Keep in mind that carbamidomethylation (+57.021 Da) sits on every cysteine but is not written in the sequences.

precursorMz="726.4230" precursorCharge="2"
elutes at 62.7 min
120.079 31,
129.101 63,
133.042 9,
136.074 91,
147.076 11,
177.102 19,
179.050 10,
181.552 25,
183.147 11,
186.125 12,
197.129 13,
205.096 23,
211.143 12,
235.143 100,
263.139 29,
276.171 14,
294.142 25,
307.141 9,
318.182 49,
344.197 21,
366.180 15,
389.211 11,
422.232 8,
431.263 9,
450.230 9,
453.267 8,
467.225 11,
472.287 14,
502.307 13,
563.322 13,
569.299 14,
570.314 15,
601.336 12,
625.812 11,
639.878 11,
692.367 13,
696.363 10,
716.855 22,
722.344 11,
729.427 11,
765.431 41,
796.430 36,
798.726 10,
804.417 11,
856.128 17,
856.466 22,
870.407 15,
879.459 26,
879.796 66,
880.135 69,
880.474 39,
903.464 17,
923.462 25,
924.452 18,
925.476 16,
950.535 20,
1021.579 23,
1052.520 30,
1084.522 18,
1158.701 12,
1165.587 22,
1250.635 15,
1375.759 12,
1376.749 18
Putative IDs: {"GFLLAGKPVFKFQ": "firm"}
Modified residues: none
Chemical formula: C73H110N16O15
Error: -1.5 ppm
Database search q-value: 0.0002
Order taken from the database: G1-F2, G6-K7, P8-V9
Ions assigned:
ion	m/z
b3	318.182
y6	765.431
immonium F	120.079
y2	294.142
y9	1021.579
b2	205.096
internal PVF	344.197
y8	950.535
a2	177.102
internal KPVF	472.287
y4	569.299
b5	502.307
b11	1158.701
y1	147.076
b4	431.263
y3	422.232

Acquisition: The sample was prepared from Homo sapiens. Tear proteins reduced (DTT) and alkylated (IAA), passed through 10 kDa filter; filtrate peptides desalted on Strata-X SPE; nanoLC on Ultimate3000 with Orbitrap Eclipse, HCD-product-dependent ETD/EThcD; Byonic search. No digest: the peptides were measured without adding a protease. MS2 spectra: HCD, acquired on Orbitrap Eclipse.